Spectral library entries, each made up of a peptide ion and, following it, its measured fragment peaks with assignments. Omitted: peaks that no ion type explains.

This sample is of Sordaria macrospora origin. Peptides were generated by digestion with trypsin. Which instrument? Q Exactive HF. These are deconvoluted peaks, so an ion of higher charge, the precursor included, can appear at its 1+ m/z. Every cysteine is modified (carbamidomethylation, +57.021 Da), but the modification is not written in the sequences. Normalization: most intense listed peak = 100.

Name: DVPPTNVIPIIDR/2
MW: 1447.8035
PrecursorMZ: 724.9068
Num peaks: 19
171.113 1 int PT-28
175.119 7 y1
187.108 3 a2
199.108 1 int PT
215.103 1 b2
296.160 2 int PPT
313.151 1 int PTN
410.205 1 int PPTN
412.221 2 int PTNV
509.275 3 int PPTNV
525.302 1 int PTNVI
613.369 11 y5
622.359 3 int PPTNVI
825.523 2 y7
939.562 3 y8
1040.617 3 y9
1137.668 13 y10
1216.712 4 y11-18
1234.719 100 y11
Posterior probability: 99%

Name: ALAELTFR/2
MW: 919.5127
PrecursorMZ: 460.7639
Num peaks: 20
74.061 2 immonium T
84.045 5 immonium E-18
86.097 100 immonium L/I
102.056 4 immonium E
120.081 20 immonium F
157.134 14 a2
158.093 4 y1-17
175.119 31 y1
185.129 9 b2
187.144 5 int LT-28
197.129 11 int LT-18
215.140 24 int LT
243.134 22 int EL
256.164 18 b3
314.172 2 int LAE
385.208 4 b4
536.320 67 y4
647.354 8 y5-18
665.363 70 y5
849.482 2 y7
Posterior probability: 90%

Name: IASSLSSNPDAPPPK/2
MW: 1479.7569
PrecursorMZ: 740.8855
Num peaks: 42
129.103 3 y1-18
147.113 3 y1
157.061 2 int SS-18
157.134 16 a2
159.077 3 int AS
169.098 2 int AP
173.128 3 int SL-28
175.072 2 int SS
185.129 24 b2
195.114 3 int PP
201.124 4 int SL
226.156 2 y2-18
228.098 5 int ASS-18
244.166 12 y2
246.109 2 int ASS
254.150 5 b3-18
270.145 11 int SSL-18
272.161 7 b3
288.155 4 int SSL
323.210 3 y3-18
331.197 3 a4
341.181 15 b4-18
341.220 27 y3
359.193 8 b4
375.187 2 int SSLS
381.178 2 int PDAP
420.261 4 y4-18
438.272 100 y4
444.282 6 a5
454.268 3 b5-18
472.281 2 b5
509.309 21 y5
624.331 2 y6
721.390 41 y7
835.436 9 y8
922.464 19 y9
991.481 3 y10-18
1009.497 47 y10
1122.583 10 y11
1191.602 2 y12-18
1209.608 7 y12
1296.654 6 y13
Posterior probability: 99%

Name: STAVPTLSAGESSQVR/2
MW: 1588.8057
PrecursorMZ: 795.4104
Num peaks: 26
143.118 3 int AV-28
171.077 10 b2-18
171.113 3 int AV
175.119 3 y1
181.097 4 int PT-18
189.087 2 b2
199.108 4 int PT
228.135 5 int QV
242.114 42 b3-18
260.125 28 b3
294.181 3 int PTL-18
312.191 1 int PTL
331.198 9 a4
341.181 1 b4-18
359.194 5 b4
399.226 2 int PTLS
576.312 5 y5
705.352 1 y6
762.377 10 y7
833.415 8 y8
920.445 18 y9
1033.526 7 y10
1134.574 5 y11
1213.612 6 y12-18
1231.630 100 y12
1330.700 3 y13
Posterior probability: 99%

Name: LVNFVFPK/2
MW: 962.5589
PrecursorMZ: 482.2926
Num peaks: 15
70.066 16 immonium P
72.082 49 immonium V
84.081 13 immonium K-17
86.097 100 immonium L/I
87.056 6 immonium N
120.081 72 immonium F
129.103 15 y1-18
130.087 9 y1-17
147.113 15 y1
185.165 37 a2
213.161 10 b2
244.167 17 y2
361.187 12 int VNF
391.235 10 y3
751.413 7 y6
Posterior probability: 90%

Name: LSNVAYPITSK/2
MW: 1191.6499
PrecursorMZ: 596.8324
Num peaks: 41
84.082 12 immonium K-17
86.097 66 immonium L/I
87.056 35 immonium N
129.103 22 y1-18
130.087 7 y1-17
136.076 16 immonium Y
147.113 15 y1
171.113 4 int VA
173.129 22 a2
183.114 5 b2-18
183.150 9 int PI-28
186.124 35 int NV-28
201.124 20 b2
202.083 17 int SN
211.144 8 int PI
214.119 15 int NV
234.146 10 y2
235.108 3 int AY
283.141 3 int SNV-18
285.157 8 int NVA
294.181 7 int PIT-18
297.156 17 b3-18
301.152 12 int SNV
312.192 16 int PIT
315.168 35 b3
332.163 6 int AYP
335.193 41 y3
372.190 8 int SNVA
381.215 3 y7-18^2+
386.242 14 a4
399.225 5 int PITS
414.237 6 b4
527.322 6 y5-18
545.331 100 y5
690.388 5 y6-18
708.394 47 y6
779.432 79 y7
878.502 15 y8
992.548 8 y9
1062.542 5 y10-17
1079.567 9 y10
Posterior probability: 99%